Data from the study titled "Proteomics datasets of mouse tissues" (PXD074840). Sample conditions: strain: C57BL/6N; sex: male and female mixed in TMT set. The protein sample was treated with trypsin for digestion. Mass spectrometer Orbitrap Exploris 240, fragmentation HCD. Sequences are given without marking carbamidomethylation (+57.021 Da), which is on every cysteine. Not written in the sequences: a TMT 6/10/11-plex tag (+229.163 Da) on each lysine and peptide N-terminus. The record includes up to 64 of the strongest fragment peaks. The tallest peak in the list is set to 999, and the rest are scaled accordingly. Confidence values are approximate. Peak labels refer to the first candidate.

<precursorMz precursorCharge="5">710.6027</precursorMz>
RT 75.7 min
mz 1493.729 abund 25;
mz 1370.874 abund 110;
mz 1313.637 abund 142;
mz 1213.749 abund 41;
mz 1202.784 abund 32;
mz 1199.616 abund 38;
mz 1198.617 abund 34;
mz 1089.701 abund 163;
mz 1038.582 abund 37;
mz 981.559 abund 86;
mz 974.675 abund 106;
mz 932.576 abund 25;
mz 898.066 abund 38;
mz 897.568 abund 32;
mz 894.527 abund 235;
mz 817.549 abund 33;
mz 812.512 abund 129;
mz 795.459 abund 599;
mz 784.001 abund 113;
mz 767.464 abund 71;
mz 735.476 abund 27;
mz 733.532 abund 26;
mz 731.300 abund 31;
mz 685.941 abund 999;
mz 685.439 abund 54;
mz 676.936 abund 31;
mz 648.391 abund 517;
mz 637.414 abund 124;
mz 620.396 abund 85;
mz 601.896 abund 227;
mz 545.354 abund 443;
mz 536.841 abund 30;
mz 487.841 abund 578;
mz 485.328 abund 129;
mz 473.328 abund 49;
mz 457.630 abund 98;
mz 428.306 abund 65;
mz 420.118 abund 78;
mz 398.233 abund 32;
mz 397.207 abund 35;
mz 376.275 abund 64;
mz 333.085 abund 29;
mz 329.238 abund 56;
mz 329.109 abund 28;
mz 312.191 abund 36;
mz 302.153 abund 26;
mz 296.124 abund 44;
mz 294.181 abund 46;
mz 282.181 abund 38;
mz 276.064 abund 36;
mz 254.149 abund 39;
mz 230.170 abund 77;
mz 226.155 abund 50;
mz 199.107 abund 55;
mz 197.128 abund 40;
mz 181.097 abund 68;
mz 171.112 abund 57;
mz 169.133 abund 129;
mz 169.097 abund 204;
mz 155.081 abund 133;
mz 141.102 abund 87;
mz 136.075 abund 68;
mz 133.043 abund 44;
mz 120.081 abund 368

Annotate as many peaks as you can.
y9++ at 685.941, b5 at 795.459, y5++ at 487.841, b4 at 648.391, y6++ at 545.354, F immonium at 120.081, b6 at 894.527, y7++ at 601.896, internal PA at 169.097, y6 at 1089.701, b10 at 1313.637, internal GP at 155.081, b3 at 485.328, y12++ at 812.512, internal PV-CO at 169.133, y8++ at 637.414, y11++ at 784.001, y9 at 1370.874, y5 at 974.675, y9+++ at 457.630, internal PA-CO at 141.102, b7 at 981.559, a4 at 620.396, internal SGCD at 420.118, intact tag at 230.170, a5 at 767.464, internal PT-H2O at 181.097, Y immonium at 136.075, b2 at 428.306, y1 at 376.275, internal GI at 171.112, b1 at 329.238, internal PT at 199.107, internal PVP at 294.181, C(cam) immonium at 133.043, internal PV at 197.128, internal GPV at 254.149, b9 iso1 at 1199.616, internal PAI at 282.181, y14++ iso1 at 898.066, b8 at 1038.582, internal CD at 276.064, internal PTI at 312.191, internal PAIN(+0.98) at 397.207, b9 at 1198.617, y7 at 1202.784, y14++ at 897.568, y6-NH3++ at 536.841, internal GCD at 333.085, y10++ at 735.476, y2 at 733.532, internal IMG at 302.153, b12-H2O at 1493.729

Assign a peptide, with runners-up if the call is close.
{"VVGYFVSGCDPTIMGIGPVPAIN(+0.98)GALKK": "99%"}

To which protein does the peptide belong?
3-ketoacyl-CoA thiolase, mitochondrial (Acaa2, Q8BWT1), residues 279 to 306.